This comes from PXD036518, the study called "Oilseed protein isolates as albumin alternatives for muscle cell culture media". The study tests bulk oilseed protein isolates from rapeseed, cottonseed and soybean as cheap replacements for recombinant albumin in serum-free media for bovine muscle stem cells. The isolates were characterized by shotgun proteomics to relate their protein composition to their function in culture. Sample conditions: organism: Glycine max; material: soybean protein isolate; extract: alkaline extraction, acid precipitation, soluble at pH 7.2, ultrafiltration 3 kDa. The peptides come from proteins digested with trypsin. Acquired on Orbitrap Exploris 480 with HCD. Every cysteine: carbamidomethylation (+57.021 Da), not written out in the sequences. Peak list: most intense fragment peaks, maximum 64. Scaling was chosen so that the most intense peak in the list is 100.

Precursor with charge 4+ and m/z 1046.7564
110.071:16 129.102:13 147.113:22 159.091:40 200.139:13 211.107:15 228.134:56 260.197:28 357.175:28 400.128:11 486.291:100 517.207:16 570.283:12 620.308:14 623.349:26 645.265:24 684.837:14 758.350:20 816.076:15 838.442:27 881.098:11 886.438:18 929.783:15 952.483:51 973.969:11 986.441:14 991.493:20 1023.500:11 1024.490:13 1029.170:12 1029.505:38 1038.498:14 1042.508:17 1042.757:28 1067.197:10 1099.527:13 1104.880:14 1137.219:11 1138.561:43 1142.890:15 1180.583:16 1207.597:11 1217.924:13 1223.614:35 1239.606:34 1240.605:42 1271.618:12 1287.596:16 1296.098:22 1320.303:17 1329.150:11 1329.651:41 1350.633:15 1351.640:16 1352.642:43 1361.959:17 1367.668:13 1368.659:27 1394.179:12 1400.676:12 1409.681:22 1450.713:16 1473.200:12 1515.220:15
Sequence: LNECQLNNLNALEPDHRVESEGGLIQ(+0.98)TWNSQHPELK
ID confidence: 35%
Competing matches: LNECQLNNLNALEPDHR(+0.98)VESEGGLIQTWNSQHPELK 5%
Neutral mass: 4182.996 Da
Fragment assignments (first sequence): 147.113: y1, 260.197: y2, 486.291: y4, 623.349: y5, 838.442: y7, 952.483: y8, 1138.561: y9, 1239.606: y10, 620.308: y10++, 1368.659: y11, 684.837: y11++, 1223.614: y21++, 816.076: y21+++, 1329.651: y23++, 1394.179: y24++, 929.783: y24+++, 1450.713: y25++, 1029.170: y27+++, 1104.880: y29+++, 1142.890: y30+++, 1180.583: y31+++, 228.134: b2, 357.175: b3, 517.207: b4, 645.265: b5, 758.350: b6, 986.441: b8, 1099.527: b9, 1473.200: b26++, 129.102: y1-H2O, 1350.633: y11-H2O, 1351.640: y11-NH3, 211.107: b2-NH3, 1515.220: b27-NH3++, 200.139: a2, 1042.508: parent-NH3++++, 110.071: imm H, 159.091: imm W, 1029.505: y27+++ 13C, 1042.757: parent-NH3++++ 13C, 1240.605: y10 13C